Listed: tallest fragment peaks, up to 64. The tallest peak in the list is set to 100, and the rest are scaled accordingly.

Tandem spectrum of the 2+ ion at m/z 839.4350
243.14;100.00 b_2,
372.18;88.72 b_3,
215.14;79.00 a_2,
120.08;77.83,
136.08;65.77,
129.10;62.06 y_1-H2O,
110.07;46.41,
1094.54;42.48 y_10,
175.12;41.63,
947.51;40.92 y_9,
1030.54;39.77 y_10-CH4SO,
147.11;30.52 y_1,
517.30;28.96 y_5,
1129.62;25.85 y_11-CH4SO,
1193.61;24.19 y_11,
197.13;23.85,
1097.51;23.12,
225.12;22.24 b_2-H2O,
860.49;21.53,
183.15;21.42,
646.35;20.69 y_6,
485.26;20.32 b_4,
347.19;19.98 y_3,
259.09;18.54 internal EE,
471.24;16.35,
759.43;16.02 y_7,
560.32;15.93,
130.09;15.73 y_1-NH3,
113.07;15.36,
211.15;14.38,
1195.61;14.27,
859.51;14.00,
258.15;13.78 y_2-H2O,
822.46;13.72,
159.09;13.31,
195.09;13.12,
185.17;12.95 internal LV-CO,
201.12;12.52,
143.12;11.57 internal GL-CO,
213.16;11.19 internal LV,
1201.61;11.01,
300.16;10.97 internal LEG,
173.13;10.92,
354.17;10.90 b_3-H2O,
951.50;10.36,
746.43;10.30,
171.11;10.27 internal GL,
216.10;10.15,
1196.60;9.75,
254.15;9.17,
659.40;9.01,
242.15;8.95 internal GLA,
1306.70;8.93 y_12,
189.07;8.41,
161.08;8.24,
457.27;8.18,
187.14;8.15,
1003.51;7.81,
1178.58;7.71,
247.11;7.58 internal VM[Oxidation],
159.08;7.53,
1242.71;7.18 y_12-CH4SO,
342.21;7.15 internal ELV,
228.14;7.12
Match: IEELVM[Oxidation]STLEGLAEK [99%]
Modified residues: oxidation on M6; Formula: C72H124N16O27S; Calculated monoisotopic mass: 1676.8543 Da; Precursor mass error: +0.7 ppm; Explained intensity: 57%; Backbone bonds with an ion: 10 of 14; Precursor neutral mass: 1676.855 Da

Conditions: enzyme=trypsin. Dissociation method: HCD.